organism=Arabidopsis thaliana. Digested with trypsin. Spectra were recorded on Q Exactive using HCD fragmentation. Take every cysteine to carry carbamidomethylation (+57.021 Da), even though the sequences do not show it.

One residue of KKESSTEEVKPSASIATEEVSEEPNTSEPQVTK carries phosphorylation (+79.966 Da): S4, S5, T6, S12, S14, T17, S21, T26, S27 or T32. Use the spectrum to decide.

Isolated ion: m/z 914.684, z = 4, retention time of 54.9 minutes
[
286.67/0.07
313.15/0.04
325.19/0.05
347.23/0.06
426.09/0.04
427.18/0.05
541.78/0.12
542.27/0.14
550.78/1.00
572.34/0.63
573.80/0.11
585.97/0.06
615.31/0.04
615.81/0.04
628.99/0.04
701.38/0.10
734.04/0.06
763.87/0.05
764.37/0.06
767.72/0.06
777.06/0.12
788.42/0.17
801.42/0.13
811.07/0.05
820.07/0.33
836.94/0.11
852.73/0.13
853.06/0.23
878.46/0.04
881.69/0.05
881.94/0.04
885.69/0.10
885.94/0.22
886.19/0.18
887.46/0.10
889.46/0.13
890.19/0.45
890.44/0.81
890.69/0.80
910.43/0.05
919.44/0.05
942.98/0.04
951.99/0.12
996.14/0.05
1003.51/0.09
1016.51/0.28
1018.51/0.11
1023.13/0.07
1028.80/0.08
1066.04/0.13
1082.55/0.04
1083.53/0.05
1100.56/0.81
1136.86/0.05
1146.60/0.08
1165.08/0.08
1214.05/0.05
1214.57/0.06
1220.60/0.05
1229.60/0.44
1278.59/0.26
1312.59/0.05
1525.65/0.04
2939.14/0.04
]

Position of the modification: S21. Written out: KKESSTEEVKPSASIATEEVS(ph)EEPNTSEPQVTK. A modification at S21 accounts for b18 2+ at 951.99, b19 2+ at 1016.51 and b20 2+ at 1066.04, whereas one at T17 does not. When tested against y10 2+ at 550.78, y8 at 889.46 and b23 2+ at 1278.59, the placement at S21 holds and the placement at T26 does not. For y10 2+ at 550.78, y7 at 788.42 and b23 2+ at 1278.59, S21 gives a match and placement on S27 gives none.

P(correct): 99%
Ion assignments:
347.23  y3
572.34  y5
286.67  y5 2+
701.38  y6
788.42  y7
889.46  y8
1003.51  y9
1100.56  y10
550.78  y10 2+
1229.60  y11
615.31  y11 2+
1525.65  y13
919.44  b8
1018.51  b9
1146.60  b10
573.80  b10 2+
801.42  b15 2+
836.94  b16 2+
887.46  b17 2+
951.99  b18 2+
1016.51  b19 2+
1066.04  b20 2+
1214.05  b22 2+
1278.59  b23 2+
852.73  b23 3+
1028.80  b28 3+
1136.86  b31 3+
1082.55  y10-H2O
1083.53  y10-NH3
541.78  y10-H2O 2+
542.27  y10-NH3 2+
763.87  y14-H3PO4 2+
878.46  b17-H2O 2+
942.98  b18-H2O 2+
1165.08  b22-H3PO4 2+
890.19  parent-H3PO4 4+
910.43  parent-NH3 4+
313.15  internal PNT
325.19  internal PQV
426.09  internal S(ph)EE
615.81  y11 2+ isotope
764.37  y14-H3PO4 2+ isotope
853.06  b23 3+ isotope
890.44  parent-H3PO4 4+ isotope
890.69  parent-H3PO4 4+ 2nd isotope